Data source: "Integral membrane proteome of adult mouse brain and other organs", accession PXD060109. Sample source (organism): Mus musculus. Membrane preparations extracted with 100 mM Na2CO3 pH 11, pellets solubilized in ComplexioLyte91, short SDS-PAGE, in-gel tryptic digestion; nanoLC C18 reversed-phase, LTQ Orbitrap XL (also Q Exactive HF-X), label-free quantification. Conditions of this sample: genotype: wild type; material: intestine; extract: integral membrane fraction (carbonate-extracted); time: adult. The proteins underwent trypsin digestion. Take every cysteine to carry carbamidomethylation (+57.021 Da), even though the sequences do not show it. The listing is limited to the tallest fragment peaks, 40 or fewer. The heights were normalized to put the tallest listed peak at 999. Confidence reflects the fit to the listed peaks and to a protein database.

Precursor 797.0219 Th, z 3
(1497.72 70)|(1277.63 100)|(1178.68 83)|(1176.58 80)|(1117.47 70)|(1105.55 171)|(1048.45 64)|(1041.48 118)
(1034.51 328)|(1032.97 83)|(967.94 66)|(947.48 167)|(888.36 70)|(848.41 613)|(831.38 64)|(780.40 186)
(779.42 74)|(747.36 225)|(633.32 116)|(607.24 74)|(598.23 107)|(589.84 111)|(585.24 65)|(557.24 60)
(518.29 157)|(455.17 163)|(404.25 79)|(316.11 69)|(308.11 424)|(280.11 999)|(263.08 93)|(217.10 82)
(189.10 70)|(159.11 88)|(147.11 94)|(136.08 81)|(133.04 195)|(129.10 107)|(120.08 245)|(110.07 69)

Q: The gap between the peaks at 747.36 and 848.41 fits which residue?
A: A residue mass of 101.05, that of threonine (T), matches the observed gap of 101.05.

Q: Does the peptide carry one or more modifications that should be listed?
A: The answer is no.

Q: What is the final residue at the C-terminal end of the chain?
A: Lysine (K)

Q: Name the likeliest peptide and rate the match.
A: CFFADNHGYTAASVTNDNSGLK
Estimated confidence: confident, 99%

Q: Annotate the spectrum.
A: imm H = 110.07, imm F = 120.08, y1-H2O = 129.10, a1 = 133.04, imm Y = 136.08, y1 = 147.11, y3²⁺ = 159.11, a2 = 280.11, b2 = 308.11, y4 = 404.25, b3 = 455.17, y5 = 518.29, b10-H2O²⁺ = 598.23, b10²⁺ = 607.24, y6 = 633.32, y7 = 747.36, y8-NH3 = 831.38, y8 = 848.41, y9 = 947.48, y19²⁺ = 967.94, y20-NH3²⁺ = 1032.97, y10 = 1034.51, y20²⁺ = 1041.48, y11 = 1105.55, y12 = 1176.58, y13 = 1277.63, y15 = 1497.72

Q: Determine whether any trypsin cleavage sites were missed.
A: None present.

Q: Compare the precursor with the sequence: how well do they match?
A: The m/z calculates to 797.0220, so the error is -0.1 ppm.